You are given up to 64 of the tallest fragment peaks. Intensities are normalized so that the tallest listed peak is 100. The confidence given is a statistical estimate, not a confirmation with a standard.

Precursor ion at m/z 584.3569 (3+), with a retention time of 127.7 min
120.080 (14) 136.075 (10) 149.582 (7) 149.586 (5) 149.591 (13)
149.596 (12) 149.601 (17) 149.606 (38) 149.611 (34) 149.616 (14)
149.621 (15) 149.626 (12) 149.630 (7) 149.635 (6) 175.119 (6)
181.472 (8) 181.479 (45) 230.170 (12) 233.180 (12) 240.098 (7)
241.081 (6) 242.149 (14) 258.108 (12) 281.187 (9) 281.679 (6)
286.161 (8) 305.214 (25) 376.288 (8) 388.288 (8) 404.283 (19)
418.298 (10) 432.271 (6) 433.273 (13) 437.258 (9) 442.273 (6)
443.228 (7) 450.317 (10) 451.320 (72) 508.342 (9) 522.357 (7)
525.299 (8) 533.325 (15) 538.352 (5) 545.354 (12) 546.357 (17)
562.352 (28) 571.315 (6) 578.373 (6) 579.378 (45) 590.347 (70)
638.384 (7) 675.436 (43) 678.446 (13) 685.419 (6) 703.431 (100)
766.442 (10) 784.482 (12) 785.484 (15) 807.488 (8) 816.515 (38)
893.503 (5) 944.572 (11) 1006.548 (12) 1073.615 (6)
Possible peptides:
- [TMTpro]-VEGILQEVQK[TMTpro] (confident)
Modified residues: a TMTpro tag on the N-terminus and a TMTpro tag on K10
Formula: C66[13C]14H137N15[15N]4O23
Theoretical neutral mass: 1750.0486 Da
Precursor mass error: +0.2 ppm
Matched intensity: 51%
Bonds covered: 9 of 9
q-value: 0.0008
Protein match: DNA-binding protein Rfx5 (Rfx5, Q9JL61)
Organism: Mus musculus
Identified fragments: y1 = 451.32 | y2 = 579.38 | y3 = 678.45 | y4 = 807.49 | b1 = 404.28 | b2 = 533.33 | b3 = 590.35 | b4 = 703.43 | b5 = 816.52 | b6 = 944.57 | b7 = 1073.62 | y2-NH3 2+ = 281.68 | b4-H2O = 685.42 | a1 = 376.29 | a3 = 562.35 | a4 = 675.44 | internal QE-H2O = 240.10 | internal LQ = 242.15 | internal QE = 258.11 | intact tag = 305.21

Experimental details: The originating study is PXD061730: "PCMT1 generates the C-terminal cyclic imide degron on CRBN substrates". Species in the dataset: Homo sapiens and Mus musculus. Sample conditions: run type: fraction series; material: hippocampus; tmt channels: wild type and Crbn knockout mice (4 each); fraction: 10. Proteins were subjected to digestion with trypsin. Instrument = Orbitrap Eclipse; fragmentation = HCD.